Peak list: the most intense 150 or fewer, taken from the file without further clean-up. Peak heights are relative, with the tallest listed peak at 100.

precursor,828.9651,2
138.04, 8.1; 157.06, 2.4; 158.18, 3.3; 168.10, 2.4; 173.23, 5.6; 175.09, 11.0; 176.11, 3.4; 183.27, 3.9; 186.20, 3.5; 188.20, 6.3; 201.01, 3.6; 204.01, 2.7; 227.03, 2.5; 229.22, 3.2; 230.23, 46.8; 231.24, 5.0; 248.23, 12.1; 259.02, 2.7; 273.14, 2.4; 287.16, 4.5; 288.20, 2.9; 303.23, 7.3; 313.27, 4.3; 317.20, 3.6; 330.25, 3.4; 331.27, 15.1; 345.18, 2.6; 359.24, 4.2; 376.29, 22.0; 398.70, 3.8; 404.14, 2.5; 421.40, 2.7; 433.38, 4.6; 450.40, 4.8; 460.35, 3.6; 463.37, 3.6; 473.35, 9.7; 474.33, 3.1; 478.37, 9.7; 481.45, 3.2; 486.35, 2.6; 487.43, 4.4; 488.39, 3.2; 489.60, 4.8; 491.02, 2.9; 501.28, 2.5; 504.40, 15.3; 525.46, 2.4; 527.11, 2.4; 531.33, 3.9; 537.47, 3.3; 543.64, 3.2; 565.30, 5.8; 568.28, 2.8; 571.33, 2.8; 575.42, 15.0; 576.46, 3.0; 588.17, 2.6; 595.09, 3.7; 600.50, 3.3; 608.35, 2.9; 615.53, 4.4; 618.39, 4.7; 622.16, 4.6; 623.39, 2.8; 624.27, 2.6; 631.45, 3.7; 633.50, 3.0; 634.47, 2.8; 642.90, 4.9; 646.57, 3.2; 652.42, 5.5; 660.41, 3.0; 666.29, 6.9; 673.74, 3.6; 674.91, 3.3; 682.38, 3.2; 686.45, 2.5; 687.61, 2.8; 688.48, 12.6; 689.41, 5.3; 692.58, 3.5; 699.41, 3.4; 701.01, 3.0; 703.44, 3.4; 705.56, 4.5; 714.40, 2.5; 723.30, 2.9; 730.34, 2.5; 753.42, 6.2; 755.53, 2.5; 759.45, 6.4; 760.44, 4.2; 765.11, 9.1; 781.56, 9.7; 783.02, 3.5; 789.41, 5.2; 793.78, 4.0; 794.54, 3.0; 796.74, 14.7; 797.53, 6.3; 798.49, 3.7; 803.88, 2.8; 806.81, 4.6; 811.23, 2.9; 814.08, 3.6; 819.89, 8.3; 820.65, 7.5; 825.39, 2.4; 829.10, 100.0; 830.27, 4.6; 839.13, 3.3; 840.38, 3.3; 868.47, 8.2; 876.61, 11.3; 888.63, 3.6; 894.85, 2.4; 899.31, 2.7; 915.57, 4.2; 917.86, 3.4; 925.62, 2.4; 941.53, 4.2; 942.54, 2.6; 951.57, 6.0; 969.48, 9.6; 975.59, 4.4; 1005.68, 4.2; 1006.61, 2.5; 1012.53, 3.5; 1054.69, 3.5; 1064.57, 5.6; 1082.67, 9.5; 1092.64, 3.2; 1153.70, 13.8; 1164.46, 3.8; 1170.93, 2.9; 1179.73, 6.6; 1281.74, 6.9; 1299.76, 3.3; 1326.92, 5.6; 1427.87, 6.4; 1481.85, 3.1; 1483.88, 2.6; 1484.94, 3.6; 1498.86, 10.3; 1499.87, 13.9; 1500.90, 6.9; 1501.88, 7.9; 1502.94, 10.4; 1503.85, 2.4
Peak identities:
ion	m/z
y1	376.29
y2	504.40
y3	575.42
y4	688.48
y5	789.41
y6	876.61
y7	1005.68
y8	1092.64
y9	1179.73
b1	331.27
b2	478.37
b3	565.30
b4	652.42
b5	781.56
b6	868.47
b7	969.48
b8	1082.67
b9	1153.70
b10	1281.74
y2-H2O	486.35
b2-H2O	460.35
b7-H2O	951.57
b8-H2O	1064.57
a1	303.23
a2	450.40
a3	537.47
a5	753.42
a7	941.53
precursor-H2O++	819.89
y3 13C	576.46
y4 13C	689.41
y7 13C	1006.61
ID: [+229.1629]-TFSSESTLAQK[+229.1629] (almost certain, 99%)
Formula: C67[13C]8H123N15[15N]2O24; Cleavages seen: 10 of 10; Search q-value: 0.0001; Protein match: Bromodomain and WD repeat-containing protein 1 (BRWD1, Q9NSI6); Organism: Homo sapiens; Precursor neutral mass: 1655.916 Da

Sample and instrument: The sample was prepared from Homo sapiens. Digestion enzyme: trypsin. Fragmentation: HCD; instrument: Orbitrap Fusion. Expect fragment mass errors of up to 0.5 m/z.